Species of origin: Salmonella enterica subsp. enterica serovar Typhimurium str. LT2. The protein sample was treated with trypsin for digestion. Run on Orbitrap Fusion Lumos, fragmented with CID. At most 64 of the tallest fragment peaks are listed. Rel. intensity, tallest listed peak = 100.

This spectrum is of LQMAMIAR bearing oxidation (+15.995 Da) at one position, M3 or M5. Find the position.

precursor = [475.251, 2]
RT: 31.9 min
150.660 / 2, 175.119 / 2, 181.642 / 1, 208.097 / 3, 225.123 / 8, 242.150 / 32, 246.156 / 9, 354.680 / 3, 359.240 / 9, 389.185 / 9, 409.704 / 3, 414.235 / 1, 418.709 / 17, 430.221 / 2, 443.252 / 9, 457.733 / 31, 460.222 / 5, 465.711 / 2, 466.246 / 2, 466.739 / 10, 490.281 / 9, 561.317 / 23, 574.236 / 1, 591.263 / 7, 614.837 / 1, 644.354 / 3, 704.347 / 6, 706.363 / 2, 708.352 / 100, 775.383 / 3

The modification sits at M3, so the peptide is LQM[Oxidation]AMIAR. ion(s): b3 at 389.185, y4 at 490.281 and y5 at 561.317 | fits: M3 | does not fit: M5.

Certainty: very high
Peak identities:
ion	m/z
y6	708.352
b2	242.150
y5	561.317
y7^2	418.709
parent-NH3^2	466.739
y3	359.240
y4	490.281
b3	389.185
parent-CH4SO^2	443.252
y2	246.156
b2-NH3	225.123
b5	591.263
b6	704.347
b4	460.222
b7	775.383
y6-CH4SO	644.354
y6^2	354.680
parent-H2O^2	466.246
y1	175.119
b5-NH3	574.236